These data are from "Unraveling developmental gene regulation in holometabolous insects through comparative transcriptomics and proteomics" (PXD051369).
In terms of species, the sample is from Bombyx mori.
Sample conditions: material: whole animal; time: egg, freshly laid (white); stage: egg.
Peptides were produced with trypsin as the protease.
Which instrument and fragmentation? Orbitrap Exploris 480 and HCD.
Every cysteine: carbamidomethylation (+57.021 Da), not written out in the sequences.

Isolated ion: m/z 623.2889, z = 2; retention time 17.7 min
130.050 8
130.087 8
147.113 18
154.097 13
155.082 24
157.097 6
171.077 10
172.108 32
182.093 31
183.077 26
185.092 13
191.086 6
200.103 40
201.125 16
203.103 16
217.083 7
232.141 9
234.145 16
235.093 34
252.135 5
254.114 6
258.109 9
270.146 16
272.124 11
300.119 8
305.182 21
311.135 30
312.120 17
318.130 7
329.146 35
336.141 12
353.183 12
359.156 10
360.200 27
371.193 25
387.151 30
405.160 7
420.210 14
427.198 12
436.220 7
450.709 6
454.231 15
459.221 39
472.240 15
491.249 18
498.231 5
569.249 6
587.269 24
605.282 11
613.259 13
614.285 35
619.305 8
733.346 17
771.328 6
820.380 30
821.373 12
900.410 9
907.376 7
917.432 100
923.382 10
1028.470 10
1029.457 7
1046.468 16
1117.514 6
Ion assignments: 147.11 y1 +K | 234.15 y2 +S | 305.18 y3 +A | 420.21 y4 +D | 491.25 y5 +A | 619.31 y6 +Q | 733.35 y7 +N | 820.38 y8 +S | 917.43 y9 +P | 459.22 y9 2+ | 1046.47 y10 +E | 1117.51 y11 +A | 200.10 b2 +QA | 329.15 b3 +E | 130.09 y1-NH3 | 900.41 y9-NH3 | 450.71 y9-NH3 2+ | 1028.47 y10-H2O | 1029.46 y10-NH3 | 182.09 b2-H2O | 183.08 b2-NH3 | 311.14 b3-H2O | 312.12 b3-NH3 | 923.38 b9-H2O | 172.11 a2 | 614.29 parent-H2O 2+ | 157.10 int. PS-CO | 185.09 int. PS | 258.11 int. ADA | 498.23 int. PSNQA | 613.26 int. PSNQAD
Assignment: QAEPSNQADASK (99%)
PTMs: none
Elemental formula: C49H80N16O22
Matched intensity: 60%
Species: Bombyx mori
Measured neutral mass: 1244.563 Da